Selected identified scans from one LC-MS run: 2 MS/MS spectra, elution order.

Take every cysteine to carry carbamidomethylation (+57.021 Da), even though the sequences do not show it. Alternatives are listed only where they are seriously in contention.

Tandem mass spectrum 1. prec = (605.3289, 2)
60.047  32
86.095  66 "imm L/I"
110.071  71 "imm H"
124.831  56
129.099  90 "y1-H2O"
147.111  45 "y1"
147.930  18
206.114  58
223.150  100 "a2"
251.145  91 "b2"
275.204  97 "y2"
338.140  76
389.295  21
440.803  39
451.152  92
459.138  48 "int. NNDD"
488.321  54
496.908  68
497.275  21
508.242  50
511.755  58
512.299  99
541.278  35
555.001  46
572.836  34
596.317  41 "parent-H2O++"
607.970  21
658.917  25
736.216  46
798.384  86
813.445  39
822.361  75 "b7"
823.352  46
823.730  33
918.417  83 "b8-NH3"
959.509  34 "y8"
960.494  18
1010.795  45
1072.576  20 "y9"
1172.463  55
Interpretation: HLNNDDILKK
ID confidence: strong, 90%
Modifications: none; Error: -6.7 ppm; Bond coverage: 5 of 9; Precursor neutral mass: 1208.643 Da

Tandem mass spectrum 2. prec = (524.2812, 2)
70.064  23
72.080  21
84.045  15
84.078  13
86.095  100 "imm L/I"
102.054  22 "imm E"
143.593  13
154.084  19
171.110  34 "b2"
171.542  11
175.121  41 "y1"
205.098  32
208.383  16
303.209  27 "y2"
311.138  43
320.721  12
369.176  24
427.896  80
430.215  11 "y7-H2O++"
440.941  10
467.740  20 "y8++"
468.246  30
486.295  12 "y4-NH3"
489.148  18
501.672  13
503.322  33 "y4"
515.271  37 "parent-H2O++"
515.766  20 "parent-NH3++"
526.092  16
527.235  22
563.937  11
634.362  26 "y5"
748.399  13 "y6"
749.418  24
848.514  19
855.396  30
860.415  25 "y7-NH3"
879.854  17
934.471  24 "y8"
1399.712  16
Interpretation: LGENMSLKR
ID confidence: very strong, 99%
Modifications: none; Error: -6.1 ppm; Bond coverage: 7 of 8; Precursor neutral mass: 1046.548 Da

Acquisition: Species: Equus caballus. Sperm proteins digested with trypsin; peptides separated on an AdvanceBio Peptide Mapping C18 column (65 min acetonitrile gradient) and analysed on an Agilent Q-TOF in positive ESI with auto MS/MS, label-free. Conditions of this sample: material: spermatozoa; method: reversed-phase UHPLC, positive ESI, Q-TOF, auto MS/MS, label-free. The proteins underwent trypsin digestion. Method used for fragmentation: CID.